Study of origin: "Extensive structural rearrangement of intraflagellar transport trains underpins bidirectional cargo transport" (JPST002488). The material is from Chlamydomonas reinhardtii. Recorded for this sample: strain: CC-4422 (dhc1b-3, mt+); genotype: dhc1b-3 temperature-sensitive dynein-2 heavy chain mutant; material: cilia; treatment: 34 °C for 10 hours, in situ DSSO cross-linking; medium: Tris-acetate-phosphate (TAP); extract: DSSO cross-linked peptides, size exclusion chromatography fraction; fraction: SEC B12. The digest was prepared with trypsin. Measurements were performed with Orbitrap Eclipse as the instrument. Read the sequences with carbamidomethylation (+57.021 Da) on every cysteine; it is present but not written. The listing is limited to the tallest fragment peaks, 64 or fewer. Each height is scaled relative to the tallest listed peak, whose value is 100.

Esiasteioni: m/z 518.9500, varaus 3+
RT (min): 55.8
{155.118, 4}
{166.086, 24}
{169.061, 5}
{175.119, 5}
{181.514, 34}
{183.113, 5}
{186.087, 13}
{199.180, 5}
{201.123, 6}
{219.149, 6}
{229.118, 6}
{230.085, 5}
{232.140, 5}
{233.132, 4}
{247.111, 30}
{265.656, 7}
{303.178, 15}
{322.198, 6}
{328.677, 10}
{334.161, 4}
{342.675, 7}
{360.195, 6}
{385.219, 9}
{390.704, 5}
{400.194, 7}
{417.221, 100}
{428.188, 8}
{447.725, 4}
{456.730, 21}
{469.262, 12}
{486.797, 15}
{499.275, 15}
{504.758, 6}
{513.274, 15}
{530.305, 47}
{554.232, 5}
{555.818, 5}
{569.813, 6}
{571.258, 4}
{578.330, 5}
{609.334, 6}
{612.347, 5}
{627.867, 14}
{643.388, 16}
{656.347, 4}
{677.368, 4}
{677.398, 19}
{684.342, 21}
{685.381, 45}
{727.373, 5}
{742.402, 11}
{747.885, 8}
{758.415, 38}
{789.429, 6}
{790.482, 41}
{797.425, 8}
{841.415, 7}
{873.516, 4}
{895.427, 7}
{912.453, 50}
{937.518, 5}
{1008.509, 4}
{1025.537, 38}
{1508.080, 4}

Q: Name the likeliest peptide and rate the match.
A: ANDNRLIDLINAGR, 99%

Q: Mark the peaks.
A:
ion	m/z
b2-NH3	169.061
y1	175.119
b2	186.087
int(ID-CO)	201.123
int(ID)	229.118
y2	232.140
y5^2	265.656
y3	303.178
y6^2	322.198
b6-NH3^2	334.161
b6^2	342.675
b7-NH3^2	390.704
y4-NH3	400.194
y4	417.221
b8-H2O^2	447.725
b8^2	456.730
b9-NH3^2	504.758
b9^2	513.274
y5	530.305
b5-NH3	554.232
b10^2	569.813
b5	571.258
y11^2	627.867
y6	643.388
a6	656.347
b6	684.342
y12^2	685.381
y13^2	742.402
y7	758.415
b7	797.425
b8-NH3	895.427
b8	912.453
b9-NH3	1008.509
b9	1025.537

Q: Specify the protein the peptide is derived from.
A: Polycystin cation channel PKD1/PKD2 domain-containing protein (CHLRE_17g715300v5, A0A2K3CPX6), residues 816 to 829; the same sequence is also encoded elsewhere (other genes: 1).

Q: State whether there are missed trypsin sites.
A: Yes: after R5 (1 in all).

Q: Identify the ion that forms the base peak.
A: The annotation at m/z 417.221 is y4, which stands for the last 4 residues (NAGR), charge 1+.

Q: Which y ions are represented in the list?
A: y1, y2, y3, y4, y5, y6, y7, y11, y12 and y13.